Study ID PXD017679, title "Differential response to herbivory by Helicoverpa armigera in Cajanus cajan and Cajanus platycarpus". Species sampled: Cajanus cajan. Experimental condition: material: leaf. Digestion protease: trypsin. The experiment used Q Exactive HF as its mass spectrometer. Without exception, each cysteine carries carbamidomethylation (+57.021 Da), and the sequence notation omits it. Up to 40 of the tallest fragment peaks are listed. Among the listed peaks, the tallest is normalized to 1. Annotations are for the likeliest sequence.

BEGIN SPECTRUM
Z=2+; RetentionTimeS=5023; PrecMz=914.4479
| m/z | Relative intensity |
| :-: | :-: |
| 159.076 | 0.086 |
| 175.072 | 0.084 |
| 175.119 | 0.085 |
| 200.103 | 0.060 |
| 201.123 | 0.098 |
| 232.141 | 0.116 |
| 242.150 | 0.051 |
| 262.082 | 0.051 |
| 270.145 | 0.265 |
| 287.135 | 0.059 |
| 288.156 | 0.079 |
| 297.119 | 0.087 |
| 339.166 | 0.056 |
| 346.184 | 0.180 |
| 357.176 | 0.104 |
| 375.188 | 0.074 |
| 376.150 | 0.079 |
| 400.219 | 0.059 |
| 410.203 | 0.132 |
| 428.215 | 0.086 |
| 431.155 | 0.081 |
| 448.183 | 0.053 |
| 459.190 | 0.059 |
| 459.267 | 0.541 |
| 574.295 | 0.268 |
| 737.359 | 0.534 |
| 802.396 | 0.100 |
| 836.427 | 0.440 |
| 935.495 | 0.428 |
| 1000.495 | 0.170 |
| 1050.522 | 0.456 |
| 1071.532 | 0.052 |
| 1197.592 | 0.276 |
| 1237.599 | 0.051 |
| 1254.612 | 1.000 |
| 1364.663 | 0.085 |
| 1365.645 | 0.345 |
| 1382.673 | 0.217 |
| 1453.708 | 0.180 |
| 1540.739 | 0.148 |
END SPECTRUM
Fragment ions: 175.119: y1; 232.141: y2; 346.184: y3; 459.267: y4; 574.295: y5; 737.359: y6; 836.427: y7; 935.495: y8; 1050.522: y9; 1197.592: y10; 1382.673: y12; 1453.708: y13; 1540.739: y14; 175.072: b2; 288.156: b3; 375.188: b4; 1254.612: b12; 1364.663: y12-H2O; 1365.645: y12-NH3; 270.145: b3-H2O; 357.176: b4-H2O; 428.215: b5-H2O; 159.076: int SA; 200.103: int AQ; 201.123: int SL; 287.135: int SAQ; 400.219: int LSAQ; 448.183: int QGFD
Suggested sequence: SSLSAQGFDVVYDINGR
Conf.: 99%
Modifications: none; Formula: C79H122N22O28; Error: +0.7 ppm; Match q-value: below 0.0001; Protein match: NAD-dependent epimerase/dehydratase domain-containing protein (KK1_010573, A0A151TWC4); Residues: 125-141; Observed mass: 1826.881 Da; Stretches of unproven order: Q6-G7